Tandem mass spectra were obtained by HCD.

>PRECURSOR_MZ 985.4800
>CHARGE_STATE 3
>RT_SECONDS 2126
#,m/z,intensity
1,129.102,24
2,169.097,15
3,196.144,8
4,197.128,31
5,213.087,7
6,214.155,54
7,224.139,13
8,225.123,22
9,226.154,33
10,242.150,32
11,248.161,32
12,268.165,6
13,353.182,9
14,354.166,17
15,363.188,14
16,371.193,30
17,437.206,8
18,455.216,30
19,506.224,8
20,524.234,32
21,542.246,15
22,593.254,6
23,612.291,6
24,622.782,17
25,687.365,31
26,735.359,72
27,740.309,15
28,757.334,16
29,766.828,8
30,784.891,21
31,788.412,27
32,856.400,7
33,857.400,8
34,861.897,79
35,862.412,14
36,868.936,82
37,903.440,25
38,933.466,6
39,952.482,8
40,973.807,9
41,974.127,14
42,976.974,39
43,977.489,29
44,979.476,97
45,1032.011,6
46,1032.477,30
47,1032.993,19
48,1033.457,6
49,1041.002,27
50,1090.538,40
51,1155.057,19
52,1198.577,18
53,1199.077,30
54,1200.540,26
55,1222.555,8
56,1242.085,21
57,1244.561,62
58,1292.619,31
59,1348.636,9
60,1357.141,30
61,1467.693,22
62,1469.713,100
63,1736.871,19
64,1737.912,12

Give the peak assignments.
{"y2 +TK": 248.161, "y3 +D": 363.188, "y6 +PVQ": 687.365, "y7 +T": 788.412, "y8 +D": 903.440, "y11 +PED": 1244.561, "y11++": 622.782, "y13 +PK": 1469.713, "y13++": 735.359, "y14++ +V": 784.891, "y16 +PA": 1736.871, "y16++": 868.936, "y17++ +E": 933.466, "y18++ +S": 976.974, "y19++ +Q": 1041.002, "y20++ +V": 1090.538, "y21++ +E": 1155.057, "y22++ +S": 1198.577, "y23++ +S": 1242.085, "y24++ +T": 1292.619, "y25++ +E": 1357.141, "b2 +QL": 242.150, "b3 +E": 371.193, "y1-H2O": 129.102, "y19-H2O++": 1032.011, "y25-NH3++": 1348.636, "b2-H2O": 224.139, "b2-NH3": 225.123, "b3-H2O": 353.182, "b3-NH3": 354.166, "b4-NH3": 455.216, "b5-NH3": 542.246, "b7-H2O": 757.334, "b8-H2O": 856.400, "b11-H2O": 1200.540, "b14-H2O": 1467.693, "a2": 214.155, "p-H2O+++": 979.476, "int. PA": 169.097, "int. VP": 197.128, "int. PK": 226.154, "int. PAV": 268.165, "y22++ isotope": 1199.077}

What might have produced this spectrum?
QLETSSEVQSEPAVPKPEDDTPVQDTK
Reliability: confident

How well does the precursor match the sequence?
A theoretical m/z of 985.4753 puts the error at +4.8 ppm.

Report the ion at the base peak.
The peak at m/z 1469.713 is y13: the last 13 residues (PKPEDDTPVQDTK), charge 1+.

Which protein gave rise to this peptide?
CapZ-interacting protein (RCSD1, Q6JBY9), residues 389 to 415.

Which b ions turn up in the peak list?
b2 and b3.